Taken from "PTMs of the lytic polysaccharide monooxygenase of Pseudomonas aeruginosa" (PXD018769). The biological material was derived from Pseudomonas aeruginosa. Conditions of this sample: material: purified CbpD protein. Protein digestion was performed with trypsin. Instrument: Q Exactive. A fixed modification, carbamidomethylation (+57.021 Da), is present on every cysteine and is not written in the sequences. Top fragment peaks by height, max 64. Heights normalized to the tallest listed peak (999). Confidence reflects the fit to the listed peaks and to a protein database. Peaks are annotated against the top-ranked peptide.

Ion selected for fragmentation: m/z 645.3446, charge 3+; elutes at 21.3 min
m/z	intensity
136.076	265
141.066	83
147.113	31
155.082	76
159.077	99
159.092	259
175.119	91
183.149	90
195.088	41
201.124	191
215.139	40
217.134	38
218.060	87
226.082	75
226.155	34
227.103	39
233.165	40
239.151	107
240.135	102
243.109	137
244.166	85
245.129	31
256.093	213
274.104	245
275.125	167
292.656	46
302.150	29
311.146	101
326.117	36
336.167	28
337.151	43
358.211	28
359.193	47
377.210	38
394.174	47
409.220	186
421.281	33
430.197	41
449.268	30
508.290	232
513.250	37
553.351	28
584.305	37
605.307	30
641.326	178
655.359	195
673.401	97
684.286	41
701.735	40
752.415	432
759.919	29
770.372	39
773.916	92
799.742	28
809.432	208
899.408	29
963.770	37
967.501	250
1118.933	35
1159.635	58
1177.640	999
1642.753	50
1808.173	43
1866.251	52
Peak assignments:
175.119  y1
409.220  y3
508.290  y4
655.359  y5
752.415  y6
809.432  y7
967.501  y9
1177.640  y11
159.077  b2
274.104  b3
1159.635  y11-H2O
141.066  b2-H2O
256.093  b3-H2O
155.082  internal GP
217.134  internal PF-CO
226.155  internal KP
243.109  internal NQ
245.129  internal PF
302.150  internal GPF
430.197  internal SDIN
Proposed peptides: {"ASDINQKPIGTGPFVFSR": 0.99}
Modified residues: none
Elemental formula: C87H136N24O26
Calculated mass: 1933.0058 Da
Precursor error: +3.2 ppm
Explained intensity: 55%
Bonds covered: 10 of 17
Protein's organism: Pseudomonas aeruginosa